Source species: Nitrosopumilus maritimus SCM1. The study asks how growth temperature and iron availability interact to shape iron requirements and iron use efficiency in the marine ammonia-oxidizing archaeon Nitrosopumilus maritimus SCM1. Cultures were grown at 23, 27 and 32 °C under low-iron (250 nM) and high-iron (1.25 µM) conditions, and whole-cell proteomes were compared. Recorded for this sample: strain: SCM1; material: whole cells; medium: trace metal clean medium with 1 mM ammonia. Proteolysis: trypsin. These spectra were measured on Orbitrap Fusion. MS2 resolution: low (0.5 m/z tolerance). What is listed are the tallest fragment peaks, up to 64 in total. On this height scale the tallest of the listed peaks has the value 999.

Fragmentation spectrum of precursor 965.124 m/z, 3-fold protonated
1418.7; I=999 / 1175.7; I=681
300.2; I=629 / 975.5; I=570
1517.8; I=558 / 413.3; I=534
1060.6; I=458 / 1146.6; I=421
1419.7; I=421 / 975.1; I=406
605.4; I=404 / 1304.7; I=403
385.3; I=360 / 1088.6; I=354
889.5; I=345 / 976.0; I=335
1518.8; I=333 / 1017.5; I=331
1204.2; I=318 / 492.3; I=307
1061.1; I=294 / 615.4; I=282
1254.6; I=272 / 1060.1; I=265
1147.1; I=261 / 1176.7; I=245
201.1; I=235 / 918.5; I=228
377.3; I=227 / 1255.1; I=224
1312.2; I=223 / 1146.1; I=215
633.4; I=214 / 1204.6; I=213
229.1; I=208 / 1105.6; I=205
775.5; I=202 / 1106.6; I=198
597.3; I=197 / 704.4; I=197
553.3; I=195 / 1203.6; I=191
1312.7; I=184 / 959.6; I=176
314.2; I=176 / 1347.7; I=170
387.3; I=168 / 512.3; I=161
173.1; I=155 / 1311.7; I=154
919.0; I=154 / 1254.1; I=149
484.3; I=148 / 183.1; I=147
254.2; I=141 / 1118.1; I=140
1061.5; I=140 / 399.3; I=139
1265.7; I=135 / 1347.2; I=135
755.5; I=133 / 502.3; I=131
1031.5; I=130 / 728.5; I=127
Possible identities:
1. LSADTDGDGIIDNLDLC[+57.0215]PTRPETYNK - probable, 90%
Modified residues: carbamidomethylation on C17
Monoisotopic mass: 2892.3447 Da
Intensity explained: 21%
Backbone bonds with an ion: 11 of 25
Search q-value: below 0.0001
Protein: Thrombospondin type 3 repeat (Nmar_1527, A9A4W9)
Measured neutral mass: 2892.350 Da
Assigned peaks: 1105.6 y9, 553.3 y9^2, 1265.7 y10, 633.4 y10^2, 918.5 y15^2, 975.1 y16^2, 1031.5 y17^2, 1060.1 y18^2, 1146.1 y20^2, 1203.6 y21^2, 1254.1 y22^2, 1311.7 y23^2, 1347.2 y24^2, 201.1 b2, 387.3 b4, 775.5 b8, 183.1 b2-H2O, 254.2 b3-H2O, 173.1 a2